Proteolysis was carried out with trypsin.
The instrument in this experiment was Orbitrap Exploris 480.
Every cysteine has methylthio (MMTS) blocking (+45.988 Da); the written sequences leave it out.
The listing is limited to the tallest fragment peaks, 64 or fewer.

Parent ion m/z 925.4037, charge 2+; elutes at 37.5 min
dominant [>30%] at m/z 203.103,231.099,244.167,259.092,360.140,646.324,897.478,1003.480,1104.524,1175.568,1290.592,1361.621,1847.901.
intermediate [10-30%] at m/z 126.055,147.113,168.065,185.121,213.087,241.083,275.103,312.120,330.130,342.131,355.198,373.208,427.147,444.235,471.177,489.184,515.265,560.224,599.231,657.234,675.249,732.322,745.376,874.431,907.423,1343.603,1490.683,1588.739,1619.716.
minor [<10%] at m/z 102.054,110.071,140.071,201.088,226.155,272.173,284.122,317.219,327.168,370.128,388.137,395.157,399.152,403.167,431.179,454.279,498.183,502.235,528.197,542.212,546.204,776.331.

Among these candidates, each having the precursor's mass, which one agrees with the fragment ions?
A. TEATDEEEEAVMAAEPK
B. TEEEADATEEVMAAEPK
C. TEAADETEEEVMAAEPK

B, peptide TEEEADATEEVMAAEPK. b and y ions matched: 7 for A, 18 for B and 10 for C.

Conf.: very high, 99%
Peak identities:
102.054  E immonium
147.113  y(1)
201.088  int(EA)
203.103  a(2)
213.087  b(2)-H2O
226.155  y(2)-H2O
231.099  b(2)
241.083  int(EE-H2O)
244.167  y(2)
259.092  int(EE)
312.120  int(EEA-H2O)
330.130  int(EEA)
342.131  b(3)-H2O
355.198  y(3)-H2O
360.140  b(3)
370.128  int(EEE-H2O)
373.208  y(3)
388.137  int(EEE)
403.167  int(MAAE)
431.179  int(ATEE)
471.177  b(4)-H2O
489.184  b(4)
502.235  y(9)++
542.212  b(5)-H2O
560.224  b(5)
646.324  y(6)
657.234  b(6)-H2O
675.249  b(6)
874.431  y(8)
1003.480  y(9)
1104.524  y(10)
1175.568  y(11)
1290.592  y(12)
1343.603  y(13)-H2O
1361.621  y(13)
1490.683  y(14)
1619.716  y(15)